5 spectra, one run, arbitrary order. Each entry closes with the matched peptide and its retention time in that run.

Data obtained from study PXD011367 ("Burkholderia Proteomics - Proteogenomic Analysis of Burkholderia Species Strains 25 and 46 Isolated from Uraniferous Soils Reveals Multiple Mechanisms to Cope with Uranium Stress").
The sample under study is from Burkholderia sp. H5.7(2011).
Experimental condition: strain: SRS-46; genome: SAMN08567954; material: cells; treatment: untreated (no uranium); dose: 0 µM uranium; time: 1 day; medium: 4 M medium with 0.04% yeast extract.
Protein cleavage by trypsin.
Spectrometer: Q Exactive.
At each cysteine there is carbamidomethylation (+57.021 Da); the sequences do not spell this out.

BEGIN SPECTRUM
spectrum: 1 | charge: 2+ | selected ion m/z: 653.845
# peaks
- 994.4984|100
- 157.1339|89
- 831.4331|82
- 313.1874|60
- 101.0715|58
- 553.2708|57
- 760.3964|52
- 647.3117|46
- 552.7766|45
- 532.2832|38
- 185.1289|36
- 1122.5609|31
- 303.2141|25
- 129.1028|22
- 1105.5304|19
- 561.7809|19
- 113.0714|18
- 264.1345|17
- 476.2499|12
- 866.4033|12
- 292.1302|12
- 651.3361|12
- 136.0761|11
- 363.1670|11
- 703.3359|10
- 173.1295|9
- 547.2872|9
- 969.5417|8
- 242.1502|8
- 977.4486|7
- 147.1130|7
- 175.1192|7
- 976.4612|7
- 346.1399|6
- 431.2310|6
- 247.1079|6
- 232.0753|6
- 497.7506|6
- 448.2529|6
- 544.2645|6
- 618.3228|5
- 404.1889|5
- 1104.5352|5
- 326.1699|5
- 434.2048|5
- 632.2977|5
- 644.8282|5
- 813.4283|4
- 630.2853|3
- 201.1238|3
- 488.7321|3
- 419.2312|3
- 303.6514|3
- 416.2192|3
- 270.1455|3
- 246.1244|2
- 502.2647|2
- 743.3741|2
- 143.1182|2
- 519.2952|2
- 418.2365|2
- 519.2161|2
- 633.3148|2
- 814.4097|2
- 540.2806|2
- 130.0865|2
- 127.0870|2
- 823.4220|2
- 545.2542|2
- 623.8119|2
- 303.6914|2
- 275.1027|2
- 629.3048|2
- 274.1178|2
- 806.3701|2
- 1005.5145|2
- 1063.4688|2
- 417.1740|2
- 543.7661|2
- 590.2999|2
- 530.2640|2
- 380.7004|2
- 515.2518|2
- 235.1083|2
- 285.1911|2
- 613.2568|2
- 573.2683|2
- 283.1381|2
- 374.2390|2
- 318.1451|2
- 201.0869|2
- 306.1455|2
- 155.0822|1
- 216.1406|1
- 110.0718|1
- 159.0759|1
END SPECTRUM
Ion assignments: y1 +K 147.1130 | y2 +R 303.2141 | y3 +D 418.2365 | y4 +N 532.2832 | y5 +D 647.3117 | y6 +I 760.3964 | y6++ 380.7004 | y7 +A 831.4331 | y7++ 416.2192 | y8 +Y 994.4984 | y8++ 497.7506 | y9 +Q 1122.5609 | y9++ 561.7809 | y10++ +I 618.3228 | b2 +AI 185.1289 | b3 +Q 313.1874 | b4 +Y 476.2499 | b5 +A 547.2872 | y1-H2O 129.1028 | y1-NH3 130.0865 | y4-NH3 515.2518 | y5-H2O 629.3048 | y5-NH3 630.2853 | y6-NH3 743.3741 | y7-H2O 813.4283 | y7-NH3 814.4097 | y9-H2O 1104.5352 | y9-NH3 1105.5304 | y9-H2O++ 552.7766 | y9-NH3++ 553.2708 | b5-NH3 530.2640 | a2 157.1339 | a3 285.1911 | a4 448.2529 | a5 519.2952 | YA internal 235.1083 | IQ internal 242.1502 | QY-CO internal 264.1345 | QY internal 292.1302 | QYA internal 363.1670 | imm(Q) 101.0715 | imm(Y) 136.0761
Candidates: {"AIQYAIDNDRK": 0.99}
Elution time: 24.3 minutes

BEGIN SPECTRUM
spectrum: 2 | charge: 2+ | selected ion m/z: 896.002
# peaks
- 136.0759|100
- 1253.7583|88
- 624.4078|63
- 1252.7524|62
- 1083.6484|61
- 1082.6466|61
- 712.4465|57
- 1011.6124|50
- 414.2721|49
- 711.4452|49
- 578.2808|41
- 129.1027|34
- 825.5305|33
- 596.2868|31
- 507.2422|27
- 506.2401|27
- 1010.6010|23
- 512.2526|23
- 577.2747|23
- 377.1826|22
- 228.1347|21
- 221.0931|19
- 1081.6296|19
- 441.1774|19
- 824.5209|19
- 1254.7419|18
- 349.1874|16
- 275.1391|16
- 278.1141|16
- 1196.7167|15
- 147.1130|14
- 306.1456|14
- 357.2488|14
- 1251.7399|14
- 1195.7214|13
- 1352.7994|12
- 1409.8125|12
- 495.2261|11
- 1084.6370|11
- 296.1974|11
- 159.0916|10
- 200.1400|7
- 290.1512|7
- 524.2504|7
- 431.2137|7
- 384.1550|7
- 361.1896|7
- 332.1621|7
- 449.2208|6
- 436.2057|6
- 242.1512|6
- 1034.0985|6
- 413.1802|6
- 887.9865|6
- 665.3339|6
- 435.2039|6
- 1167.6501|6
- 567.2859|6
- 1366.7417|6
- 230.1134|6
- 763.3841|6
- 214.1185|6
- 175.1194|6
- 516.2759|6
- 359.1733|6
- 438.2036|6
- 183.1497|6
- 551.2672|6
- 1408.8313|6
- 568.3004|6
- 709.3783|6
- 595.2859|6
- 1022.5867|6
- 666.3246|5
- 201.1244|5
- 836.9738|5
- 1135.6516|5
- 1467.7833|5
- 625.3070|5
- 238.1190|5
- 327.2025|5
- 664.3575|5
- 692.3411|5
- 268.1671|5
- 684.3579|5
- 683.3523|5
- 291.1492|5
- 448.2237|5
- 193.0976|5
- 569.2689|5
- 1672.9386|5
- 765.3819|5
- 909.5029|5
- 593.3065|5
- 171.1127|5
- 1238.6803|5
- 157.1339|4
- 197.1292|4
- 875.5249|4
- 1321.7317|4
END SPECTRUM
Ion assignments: y1 +K 147.1130 | y3 +PL 357.2488 | y4 +G 414.2721 | y6 +PI 624.4078 | y7 +S 711.4452 | y8 +I 824.5209 | y9 +W 1010.6010 | y10 +A 1081.6296 | y12 +GL 1251.7399 | b2 +YG 221.0931 | b3 +Y 384.1550 | b4 +G 441.1774 | y1-H2O 129.1027 | b7-H2O 692.3411 | b8-H2O 763.3841 | a2 193.0976 | a4 413.1802 | GVG internal 214.1185 | GLA internal 242.1512 | PIG internal 268.1671 | GYG internal 278.1141 | GVGL internal 327.2025 | GYGV internal 377.1826 | imm(Y) 136.0759 | imm(W) 159.0916
Candidates: {"YGYGVGLAWISPIGPLK": 0.99}
Elution time: 54.1 minutes

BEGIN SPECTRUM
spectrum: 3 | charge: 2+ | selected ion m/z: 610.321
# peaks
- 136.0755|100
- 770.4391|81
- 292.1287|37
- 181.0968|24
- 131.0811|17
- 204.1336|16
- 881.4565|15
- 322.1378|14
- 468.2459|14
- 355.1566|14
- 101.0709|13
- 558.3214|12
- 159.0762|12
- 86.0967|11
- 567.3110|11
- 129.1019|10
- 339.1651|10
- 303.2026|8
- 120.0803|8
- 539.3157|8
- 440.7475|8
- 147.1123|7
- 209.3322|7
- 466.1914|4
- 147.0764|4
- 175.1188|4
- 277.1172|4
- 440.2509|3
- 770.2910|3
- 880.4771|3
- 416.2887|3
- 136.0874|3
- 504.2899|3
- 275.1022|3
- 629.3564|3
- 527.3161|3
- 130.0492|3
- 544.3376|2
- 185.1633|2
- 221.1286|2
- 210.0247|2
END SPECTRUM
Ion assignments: y1 +K 147.1123 | y2 +G 204.1336 | y3 +V 303.2026 | y4 +L 416.2887 | y5 +Q 544.3376 | y7 +PE 770.4391 | b2 +SA 159.0762 | b3 +Y 322.1378 | y1-H2O 129.1019 | y5-NH3 527.3161 | y8-H2O 880.4771 | y8-H2O++ 440.7475 | a2 131.0811 | YQ internal 292.1287 | PEQL internal 468.2459 | PEQLV internal 567.3110 | imm(L/I) 86.0967 | imm(Q) 101.0709 | imm(Y) 136.0755
Candidates: {"SAYQPEQLVGK": 0.99}
Elution time: 31.2 minutes

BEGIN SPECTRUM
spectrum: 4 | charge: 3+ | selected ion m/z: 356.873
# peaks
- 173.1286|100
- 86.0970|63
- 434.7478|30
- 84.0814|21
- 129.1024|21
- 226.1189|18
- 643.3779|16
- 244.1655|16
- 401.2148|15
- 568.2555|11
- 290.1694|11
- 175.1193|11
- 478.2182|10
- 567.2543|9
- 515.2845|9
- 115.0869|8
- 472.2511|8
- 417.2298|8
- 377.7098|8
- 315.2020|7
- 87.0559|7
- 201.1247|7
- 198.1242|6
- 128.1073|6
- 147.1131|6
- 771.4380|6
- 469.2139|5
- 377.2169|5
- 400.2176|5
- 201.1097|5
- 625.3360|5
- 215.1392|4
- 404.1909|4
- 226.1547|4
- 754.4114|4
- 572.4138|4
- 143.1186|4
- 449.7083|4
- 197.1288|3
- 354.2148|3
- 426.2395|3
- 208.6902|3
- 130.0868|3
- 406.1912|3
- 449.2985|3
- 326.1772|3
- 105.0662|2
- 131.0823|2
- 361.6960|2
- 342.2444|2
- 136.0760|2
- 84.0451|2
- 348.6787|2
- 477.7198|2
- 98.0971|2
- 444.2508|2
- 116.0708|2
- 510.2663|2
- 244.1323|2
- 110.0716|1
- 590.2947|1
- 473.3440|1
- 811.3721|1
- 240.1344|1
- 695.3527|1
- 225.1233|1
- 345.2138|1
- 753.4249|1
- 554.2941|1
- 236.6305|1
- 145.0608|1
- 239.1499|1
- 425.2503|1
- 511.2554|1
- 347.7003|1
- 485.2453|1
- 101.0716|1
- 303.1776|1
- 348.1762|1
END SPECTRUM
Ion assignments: y1 +K 147.1131 | y2 +P 244.1655 | y3 +A 315.2020 | y4 +E 444.2508 | y5 +A 515.2845 | y6 +K 643.3779 | y7 +Q 771.4380 | y8++ +P 434.7478 | y8+++ 290.1694 | b2 +SI 201.1247 | b4 +PQ 426.2395 | b7 +KAE 754.4114 | b7++ 377.7098 | y1-H2O 129.1024 | y1-NH3 130.0868 | y2-H2O 226.1547 | y7-H2O 753.4249 | y7-H2O++ 377.2169 | a2 173.1286 | PQ-CO internal 198.1242 | PQ internal 226.1189 | PQK internal 354.2148 | KAEA internal 400.2176 | PQKA internal 425.2503 | PQKAE internal 554.2941 | PQKAEA internal 625.3360 | imm(E-H2O) 84.0451 | imm(K-NH3) 84.0814 | imm(L/I) 86.0970 | imm(Q) 101.0716
Candidates: {"SIPQKAEAPK": 0.99}
Elution time: 20.3 minutes

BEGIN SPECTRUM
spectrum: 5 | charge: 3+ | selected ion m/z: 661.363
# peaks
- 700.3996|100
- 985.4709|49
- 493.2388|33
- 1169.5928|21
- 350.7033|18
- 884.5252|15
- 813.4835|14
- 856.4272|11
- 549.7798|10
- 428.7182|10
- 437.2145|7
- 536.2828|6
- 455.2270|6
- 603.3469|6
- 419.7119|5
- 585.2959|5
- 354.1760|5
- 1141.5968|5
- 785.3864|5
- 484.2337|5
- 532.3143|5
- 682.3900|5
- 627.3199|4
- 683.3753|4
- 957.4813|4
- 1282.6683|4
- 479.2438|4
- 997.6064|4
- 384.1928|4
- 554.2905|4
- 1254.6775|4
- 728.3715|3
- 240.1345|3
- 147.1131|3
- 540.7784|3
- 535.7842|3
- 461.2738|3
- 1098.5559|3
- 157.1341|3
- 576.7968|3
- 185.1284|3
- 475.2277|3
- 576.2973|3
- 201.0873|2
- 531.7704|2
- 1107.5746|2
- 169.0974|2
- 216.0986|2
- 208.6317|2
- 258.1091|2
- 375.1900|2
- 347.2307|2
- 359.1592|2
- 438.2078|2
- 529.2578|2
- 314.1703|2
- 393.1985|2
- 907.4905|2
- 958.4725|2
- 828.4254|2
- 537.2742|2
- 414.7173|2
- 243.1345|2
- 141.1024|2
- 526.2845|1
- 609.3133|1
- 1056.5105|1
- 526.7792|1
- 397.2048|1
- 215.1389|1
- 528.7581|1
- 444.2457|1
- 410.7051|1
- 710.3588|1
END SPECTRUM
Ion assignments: y1 +K 147.1131 | y3 +TV 347.2307 | y4 +N 461.2738 | y5 +A 532.3143 | y6 +A 603.3469 | y7 +P 700.3996 | y7++ 350.7033 | y8 +I 813.4835 | y9 +A 884.5252 | y10 +I 997.6064 | b6 627.3199 | b7 +T 728.3715 | b8 +G 785.3864 | b8++ 393.1985 | b9 +A 856.4272 | b9++ 428.7182 | b10 +E 985.4709 | b10++ 493.2388 | b11 +I 1098.5559 | b11++ 549.7798 | b12 +A 1169.5928 | b12++ 585.2959 | b13 +I 1282.6683 | y4-NH3 444.2457 | y7-H2O 682.3900 | y7-NH3 683.3753 | b6-H2O 609.3133 | b7-H2O 710.3588 | b8-H2O++ 384.1928 | b9-H2O++ 419.7119 | b10-H2O++ 484.2337 | b11-H2O++ 540.7784 | b12-H2O++ 576.2973 | a10 957.4813 | a12 1141.5968 | a13 1254.6775 | PA-CO internal 141.1024 | IA-CO internal 157.1341 | PA internal 169.0974 | IA internal 185.1284 | AE internal 201.0873 | EI-CO internal 215.1389 | NT internal 216.0986 | PAA internal 240.1345 | EI internal 243.1345 | GAE internal 258.1091 | AEI internal 314.1703 | PAAN internal 354.1760 | TGAE internal 359.1592 | PAANT internal 455.2270 | PAANTV internal 554.2905 | b12-H2O++ iso1 576.7968
Candidates: {"TGRNPTTGAEIAIPAANTVK": 0.99}
Elution time: 33.4 minutes